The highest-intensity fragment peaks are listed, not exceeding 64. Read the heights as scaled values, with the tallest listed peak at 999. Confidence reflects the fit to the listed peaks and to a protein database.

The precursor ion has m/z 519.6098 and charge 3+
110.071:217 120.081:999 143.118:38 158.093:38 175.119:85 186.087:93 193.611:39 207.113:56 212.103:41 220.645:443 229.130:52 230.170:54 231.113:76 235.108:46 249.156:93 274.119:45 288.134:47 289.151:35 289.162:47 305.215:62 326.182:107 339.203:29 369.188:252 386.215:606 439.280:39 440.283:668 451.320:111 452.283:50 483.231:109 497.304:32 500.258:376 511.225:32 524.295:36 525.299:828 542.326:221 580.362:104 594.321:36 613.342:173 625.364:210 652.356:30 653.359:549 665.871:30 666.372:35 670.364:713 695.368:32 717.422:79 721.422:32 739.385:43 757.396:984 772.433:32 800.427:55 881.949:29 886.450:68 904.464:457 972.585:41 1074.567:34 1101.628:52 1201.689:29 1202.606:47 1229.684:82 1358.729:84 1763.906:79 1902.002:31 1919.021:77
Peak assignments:
mz,ion
120.08,imm F
158.09,y1-NH3
175.12,y1
186.09,int. GQ
193.61,y4^2
207.11,int. FS-CO
212.10,int. NP
235.11,int. FS
289.16,y3
305.22,tag ion
369.19,y4-NH3
386.22,y4
440.28,a1
483.23,y5-NH3
497.30,a2
500.26,y5
525.30,b2
613.34,y6
625.36,a3
653.36,b3
670.36,y7
739.39,y8-H2O
757.40,y8
772.43,a4
800.43,b4
886.45,y9-H2O
904.46,y9
Putative peptide: (tmtpro)-YGQFSGLNPGGR 99%
Modifications: a TMTpro tag on the N-terminus
Chemical formula: C63[13C]7H106N18[15N]2O20
Error: +0.5 ppm
Bond coverage: 9 of 11
Precursor neutral mass: 1555.808 Da
Stretches of unproven order: Y1-G2

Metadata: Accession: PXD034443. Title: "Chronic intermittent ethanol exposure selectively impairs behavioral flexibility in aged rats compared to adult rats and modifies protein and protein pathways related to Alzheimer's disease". The sample originates from Rattus norvegicus. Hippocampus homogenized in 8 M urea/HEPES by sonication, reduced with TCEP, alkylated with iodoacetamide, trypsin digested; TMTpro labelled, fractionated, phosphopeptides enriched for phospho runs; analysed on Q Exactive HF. Conditions of this sample: material: hippocampus; time: young adult (8 weeks old at start); tmt mix: ethanol gavage and water gavage rats; fraction: 11. Proteolysis was carried out with trypsin. The spectra were recorded on Q Exactive HF.